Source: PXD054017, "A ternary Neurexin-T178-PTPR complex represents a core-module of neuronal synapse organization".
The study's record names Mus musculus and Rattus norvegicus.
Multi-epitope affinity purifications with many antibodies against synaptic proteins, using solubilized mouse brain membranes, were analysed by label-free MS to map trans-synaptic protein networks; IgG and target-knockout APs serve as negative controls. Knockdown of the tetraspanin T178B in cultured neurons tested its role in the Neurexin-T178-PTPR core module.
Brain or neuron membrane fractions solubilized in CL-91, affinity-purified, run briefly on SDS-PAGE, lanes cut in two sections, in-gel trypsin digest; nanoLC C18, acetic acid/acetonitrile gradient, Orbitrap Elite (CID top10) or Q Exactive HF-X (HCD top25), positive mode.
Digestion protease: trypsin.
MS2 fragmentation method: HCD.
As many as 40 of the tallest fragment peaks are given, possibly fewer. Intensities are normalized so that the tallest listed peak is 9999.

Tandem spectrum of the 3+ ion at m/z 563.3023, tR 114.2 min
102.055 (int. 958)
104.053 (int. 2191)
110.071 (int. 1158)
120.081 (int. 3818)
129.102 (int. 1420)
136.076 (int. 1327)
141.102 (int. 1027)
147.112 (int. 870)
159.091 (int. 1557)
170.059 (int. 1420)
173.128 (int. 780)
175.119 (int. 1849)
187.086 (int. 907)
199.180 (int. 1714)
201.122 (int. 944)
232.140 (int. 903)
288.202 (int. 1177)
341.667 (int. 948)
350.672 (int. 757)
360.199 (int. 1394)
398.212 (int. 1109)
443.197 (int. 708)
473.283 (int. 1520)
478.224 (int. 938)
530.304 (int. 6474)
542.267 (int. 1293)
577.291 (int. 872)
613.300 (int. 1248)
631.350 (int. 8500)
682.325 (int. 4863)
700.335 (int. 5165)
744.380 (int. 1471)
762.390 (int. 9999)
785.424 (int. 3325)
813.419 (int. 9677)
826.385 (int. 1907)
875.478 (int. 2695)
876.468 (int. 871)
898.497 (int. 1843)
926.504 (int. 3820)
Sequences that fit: {"DRGNVASLIMTGLQGR": "99%"}
Theoretical neutral mass: 1686.8835 Da
Share of listed intensity explained: 78%
Bonds covered: 12 of 15
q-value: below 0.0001
Assignments: 104.053: immonium M; 173.128: int. SL-28; 175.119: y_1; 201.122: int. SL; 232.140: y_2; 341.667: b_7-18^2+; 350.672: b_7^2+; 360.199: y_3; 398.212: b_8-18^2+; 443.197: b_4; 473.283: y_4; 530.304: y_5; 542.267: b_5; 613.300: b_6; 631.350: y_6; 682.325: b_7-18; 700.335: b_7; 744.380: y_7-18; 762.390: y_7; 785.424: a_8; 813.419: b_8; 875.478: y_8; 876.468: y_8 isotope; 898.497: a_9; 926.504: b_9